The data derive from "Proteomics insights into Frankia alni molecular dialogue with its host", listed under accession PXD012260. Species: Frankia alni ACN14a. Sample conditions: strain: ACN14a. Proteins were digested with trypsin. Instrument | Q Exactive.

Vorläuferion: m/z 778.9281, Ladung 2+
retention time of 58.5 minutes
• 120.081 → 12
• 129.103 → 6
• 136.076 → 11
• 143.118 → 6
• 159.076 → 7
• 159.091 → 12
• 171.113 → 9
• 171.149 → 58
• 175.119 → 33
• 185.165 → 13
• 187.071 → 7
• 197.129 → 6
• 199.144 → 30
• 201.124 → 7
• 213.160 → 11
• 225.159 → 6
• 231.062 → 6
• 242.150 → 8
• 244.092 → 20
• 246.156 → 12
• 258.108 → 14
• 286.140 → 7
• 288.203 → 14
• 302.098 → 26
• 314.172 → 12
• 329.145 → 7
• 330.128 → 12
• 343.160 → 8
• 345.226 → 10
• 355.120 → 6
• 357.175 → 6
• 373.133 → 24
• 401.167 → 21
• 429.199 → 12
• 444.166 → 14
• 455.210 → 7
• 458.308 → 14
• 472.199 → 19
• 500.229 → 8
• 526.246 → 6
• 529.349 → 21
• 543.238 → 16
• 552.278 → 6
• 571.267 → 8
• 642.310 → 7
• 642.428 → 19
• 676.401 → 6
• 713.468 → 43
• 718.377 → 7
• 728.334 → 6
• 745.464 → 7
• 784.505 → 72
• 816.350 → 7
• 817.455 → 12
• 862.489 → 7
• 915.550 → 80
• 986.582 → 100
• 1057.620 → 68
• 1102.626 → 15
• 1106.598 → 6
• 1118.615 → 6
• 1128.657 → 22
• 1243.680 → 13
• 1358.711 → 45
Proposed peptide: VVDDAAAMAALALVAR
Match probability: 0.99
Modifications: none | Chemical formula: C67H117N19O21S | Monoisotopic mass: 1555.8392 Da | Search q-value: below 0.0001 | Order not shown by the fragments: none
Marked peaks:
ion	m/z
int. VA-CO	143.12
int. DA-CO	159.08
int. VA	171.11
a2	171.15
y1	175.12
int. LV-CO	185.17
int. DA	187.07
b2	199.14
int. LV	213.16
int. DD	231.06
y2	246.16
int. DAA	258.11
int. DDA	302.10
b3	314.17
int. DAAA	329.15
int. VDD	330.13
y3	345.23
int. DDAA	373.13
int. VDDA	401.17
b4	429.20
y4	458.31
b5	500.23
y5	529.35
b6	571.27
b7	642.31
y6	642.43
y7	713.47
y8	784.51
y9	915.55
y10	986.58
y11	1057.62
y12	1128.66
y13	1243.68
y14	1358.71
Looks chimeric with: DGAVLPILNLNQYK (2+, m/z 779.44): b3 244.09, b4 343.16, y4 552.28, y9 1102.63